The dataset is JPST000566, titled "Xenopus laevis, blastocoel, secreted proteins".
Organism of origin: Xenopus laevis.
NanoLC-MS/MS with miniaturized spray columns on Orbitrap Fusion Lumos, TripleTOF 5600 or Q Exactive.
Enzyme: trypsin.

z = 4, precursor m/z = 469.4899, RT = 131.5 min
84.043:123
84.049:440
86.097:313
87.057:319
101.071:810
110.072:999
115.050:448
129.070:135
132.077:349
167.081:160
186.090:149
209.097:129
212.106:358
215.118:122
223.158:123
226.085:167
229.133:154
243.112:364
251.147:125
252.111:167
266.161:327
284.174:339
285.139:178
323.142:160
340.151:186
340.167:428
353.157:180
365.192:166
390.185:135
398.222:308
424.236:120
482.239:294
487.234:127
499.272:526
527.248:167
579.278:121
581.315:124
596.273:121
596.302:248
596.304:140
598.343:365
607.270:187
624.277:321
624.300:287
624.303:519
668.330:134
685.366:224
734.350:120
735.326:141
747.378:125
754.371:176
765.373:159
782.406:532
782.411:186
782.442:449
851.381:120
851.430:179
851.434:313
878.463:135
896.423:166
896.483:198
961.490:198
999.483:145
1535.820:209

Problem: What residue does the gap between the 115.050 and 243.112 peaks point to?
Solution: The match is glutamine (Q): gap 128.062, residue mass 128.059.

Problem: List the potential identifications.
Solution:
1) GGQPNQFHINPSVTNHK (prob. 99%)

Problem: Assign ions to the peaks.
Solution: 110.072 [imm(H)] | 101.071 [imm(Q)] | 499.272 [y4] | 115.050 [b2] | 340.167 [b4] | 598.343 [y5] | 243.112 [b3] | 212.106 [int(PN)] | 284.174 [y2] | 266.161 [y2-H2O] | 87.057 [a2] | 86.097 [imm(L/I)] | 398.222 [y3] | 482.239 [y4-NH3] | 624.300 [int(PNQFH)] | 685.366 [y6] | 1535.820 [y13] | 896.483 [y8] | 961.490 [b9-H2O] | 782.411 [y7] | 353.157 [int(TNH)] | 285.139 [int(FH)] | 252.111 [int(NH)] | 226.085 [b3-NH3] | 527.248 [int(NQFH)] | 323.142 [b4-NH3] | 765.373 [y7-NH3] | 229.133 [y6(3+)] | 186.090 [int(GQ)] | 878.463 [y8-H2O] | 390.185 [int(NQF)] | 668.330 [y6-NH3] | 487.234 [int(PNQF)] | 581.315 [y5-NH3] | 84.043 [imm(Q-NH3)] | 215.118 [a3]

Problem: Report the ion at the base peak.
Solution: What appears at m/z 110.072 is imm(H), namely the immonium ion of histidine.

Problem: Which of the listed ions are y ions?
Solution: y2, y3, y4, y5, y6, y7, y8 and y13.

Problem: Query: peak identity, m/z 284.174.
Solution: The peak at m/z 284.174 is assigned to y2, which represents the last 2 residues (HK), charge 1+.